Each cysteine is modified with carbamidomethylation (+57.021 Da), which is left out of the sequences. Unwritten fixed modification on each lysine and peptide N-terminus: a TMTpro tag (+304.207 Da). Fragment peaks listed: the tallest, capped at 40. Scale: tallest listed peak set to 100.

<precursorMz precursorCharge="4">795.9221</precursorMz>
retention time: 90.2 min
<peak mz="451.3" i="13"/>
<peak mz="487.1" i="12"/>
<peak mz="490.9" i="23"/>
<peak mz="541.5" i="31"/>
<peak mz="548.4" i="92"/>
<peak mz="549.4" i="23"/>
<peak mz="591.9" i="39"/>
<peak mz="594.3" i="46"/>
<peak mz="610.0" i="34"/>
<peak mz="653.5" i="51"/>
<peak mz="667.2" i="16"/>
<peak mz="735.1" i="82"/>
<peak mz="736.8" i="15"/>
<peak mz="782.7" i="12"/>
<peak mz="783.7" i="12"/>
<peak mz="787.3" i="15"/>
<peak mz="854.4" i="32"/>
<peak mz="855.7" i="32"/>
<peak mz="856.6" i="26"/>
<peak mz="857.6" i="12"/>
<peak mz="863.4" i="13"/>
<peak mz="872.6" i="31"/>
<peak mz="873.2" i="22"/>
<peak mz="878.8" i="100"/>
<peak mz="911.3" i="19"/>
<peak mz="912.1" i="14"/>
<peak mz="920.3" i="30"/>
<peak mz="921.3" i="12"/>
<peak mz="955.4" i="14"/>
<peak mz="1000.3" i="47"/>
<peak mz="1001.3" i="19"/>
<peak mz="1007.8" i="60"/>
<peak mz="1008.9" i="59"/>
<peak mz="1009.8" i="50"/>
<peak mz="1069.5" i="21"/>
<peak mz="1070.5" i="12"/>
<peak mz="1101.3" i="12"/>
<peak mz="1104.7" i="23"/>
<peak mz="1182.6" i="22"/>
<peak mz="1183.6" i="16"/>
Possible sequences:
1. CEPYTNLCQEIYSHTKPK (confident, 99%)
Chemical formula: C122[13C]21H225N29[15N]6O41S2 | Calculated mass: 3179.6565 Da | Explained intensity: 62% | Cleavages seen: 13 of 17 | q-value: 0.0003 | Organism: Rattus norvegicus | Neutral mass: 3179.659 Da
Assignments:
y1 +K 451.3
y2 +P 548.4
y3++ +K 490.9
y4++ +T 541.5
y5++ +H 610.0
y6++ +S 653.5
y7++ +Y 735.1
y10++ +QEI 920.3
y11++ +C 1000.3
y11+++ 667.2
y16+++ 863.4
b2 +CE 594.3
b4 +PY 854.4
b5 +T 955.4
b6 +N 1069.5
b7 +L 1182.6
b15++ 1101.3
b16+++ +K 878.8
y13-H2O++ 1104.7
y2 13C 549.4
b6 13C 1070.5
b7 13C 1183.6

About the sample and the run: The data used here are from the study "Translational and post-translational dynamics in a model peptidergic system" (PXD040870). Sample organism: Rattus norvegicus. Sample conditions: strain: Sprague Dawley; material: supraoptic nucleus (neuronal cell bodies); group: treatments mixed within TMT plex: control and 48 h water deprivation; fraction: 13. Protein cleavage by trypsin. Setup: Orbitrap Fusion Lumos, CID. Fragment m/z values are accurate only to about 0.5.